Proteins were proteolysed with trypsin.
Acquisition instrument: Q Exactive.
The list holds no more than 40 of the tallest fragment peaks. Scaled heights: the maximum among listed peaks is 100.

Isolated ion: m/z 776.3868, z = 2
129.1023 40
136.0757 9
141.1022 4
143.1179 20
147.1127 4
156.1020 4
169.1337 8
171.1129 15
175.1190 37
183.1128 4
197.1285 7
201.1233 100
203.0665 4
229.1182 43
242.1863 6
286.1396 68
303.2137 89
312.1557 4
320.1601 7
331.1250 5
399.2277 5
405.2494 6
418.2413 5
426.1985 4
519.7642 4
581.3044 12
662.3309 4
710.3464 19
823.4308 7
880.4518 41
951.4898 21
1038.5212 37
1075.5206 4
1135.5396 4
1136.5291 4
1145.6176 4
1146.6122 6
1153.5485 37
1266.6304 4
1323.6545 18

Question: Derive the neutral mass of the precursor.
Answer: Subtract 1.00728 from the m/z and multiply the result by 2: 1550.759 Da.

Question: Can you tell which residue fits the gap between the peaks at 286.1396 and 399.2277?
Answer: The difference is 113.0881, which corresponds to leucine or isoleucine (L/I), residue mass 113.0841.

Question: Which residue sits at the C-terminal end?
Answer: The residue is arginine (R).

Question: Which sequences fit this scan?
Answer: DIGLDSAGIEYDKR
Probability: 0.99
Competing matches: none found

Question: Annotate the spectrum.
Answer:
ion	m/z
a2	201.1233
y2	303.2137
b3	286.1396
b2	229.1182
y7	880.4518
y10	1153.5485
y9	1038.5212
y1	175.1190
y8	951.4898
internal-IG-CO	143.1179
y5	710.3464
y12	1323.6545
internal-IG	171.1129
y4	581.3044
immonium Y	136.0757
y6	823.4308
internal-DSAG	331.1250
b4	399.2277
y3	418.2413
y12^2+	662.3309
y10-H2O	1135.5396
y11	1266.6304
y9^2+	519.7642
internal-DS	203.0665
y10-NH3	1136.5291